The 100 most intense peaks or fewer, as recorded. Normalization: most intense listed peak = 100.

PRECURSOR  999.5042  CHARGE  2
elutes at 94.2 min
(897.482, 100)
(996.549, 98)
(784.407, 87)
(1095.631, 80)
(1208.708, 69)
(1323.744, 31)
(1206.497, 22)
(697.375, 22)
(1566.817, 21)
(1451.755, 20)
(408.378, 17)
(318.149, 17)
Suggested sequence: M(+15.99)GLNDQDIVVLSGGHTLGR (high, 99%)
Molecular formula: C83H140N26O29S | Mass error: -3.1 ppm | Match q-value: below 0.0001 | Source protein: L-ascorbate peroxidase (apx1, O49822) | Protein positions: 183-201 | Observed mass: 1996.994 Da | Residues whose order the peaks leave open: M1-L3, D5-Q6, G13-R19
Assignments: 697.375 = y7 | 784.407 = y8 | 897.482 = y9 | 996.549 = y10 | 1095.631 = y11 | 1208.708 = y12 | 1323.744 = y13 | 1566.817 = y15 | 318.149 = b3

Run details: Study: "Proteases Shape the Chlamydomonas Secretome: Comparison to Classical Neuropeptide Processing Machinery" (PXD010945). In terms of species, the sample is from Chlamydomonas reinhardtii. Conditions of this sample: material: soluble secretome of mating gametes; extract: SDS-PAGE gel slice, tryptic digest. Proteolysis: trypsin. Instrument: Orbitrap Fusion.